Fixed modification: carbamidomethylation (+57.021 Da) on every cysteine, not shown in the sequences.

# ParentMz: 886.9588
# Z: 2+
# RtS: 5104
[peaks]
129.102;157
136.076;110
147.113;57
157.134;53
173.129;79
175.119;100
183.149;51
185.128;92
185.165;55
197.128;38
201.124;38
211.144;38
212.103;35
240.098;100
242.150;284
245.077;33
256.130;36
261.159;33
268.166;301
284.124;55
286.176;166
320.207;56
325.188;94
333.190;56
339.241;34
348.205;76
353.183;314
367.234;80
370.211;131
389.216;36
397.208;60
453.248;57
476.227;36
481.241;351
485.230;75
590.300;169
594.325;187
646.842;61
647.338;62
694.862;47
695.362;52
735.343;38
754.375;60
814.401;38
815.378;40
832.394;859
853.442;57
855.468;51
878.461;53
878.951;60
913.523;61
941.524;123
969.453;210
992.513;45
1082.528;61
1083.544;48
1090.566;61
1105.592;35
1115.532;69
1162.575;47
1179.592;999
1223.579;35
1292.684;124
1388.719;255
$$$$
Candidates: {"[-17.0265]-QQLQLPLHPSWEASR": "secure, 99%"}
PTMs: cyclisation to pyroglutamate on the N-terminus
Formula: C80H121N23O23
Monoisotopic mass: 1771.9006 Da
Backbone bonds with an ion: 9 of 14
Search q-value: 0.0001
Organism: Homo sapiens
Neutral mass: 1771.903 Da
Order not fixed by the main ion series: Q1-Q2, P6-L7, S10-E12, A13-S14
Fragment annotation:
ion	m/z
y1	175.119
int(LP-CO)	183.149
int(LP)	211.144
a2	212.103
b2	240.098
int(QL)	242.150
a3	325.188
y3	333.190
int(PLH)	348.205
b3	353.183
int(QLQ)	370.211
a4	453.248
y8-H2O++	476.227
b4	481.241
y8++	485.230
y10++	590.300
b5	594.325
y11++	646.842
b11-H2O++	647.338
y6	735.343
y7	832.394
a8	913.523
b8	941.524
y8	969.453
y10-NH3	1162.575
y10	1179.592
y11	1292.684

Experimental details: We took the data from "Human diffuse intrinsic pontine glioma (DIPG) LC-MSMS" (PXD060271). The sample material stems from Homo sapiens. Recorded for this sample: material: cells; extract: anti-Flag immunoprecipitation. Proteolysis was carried out with trypsin. Fragmentation by HCD; spectra measured on Q Exactive HF.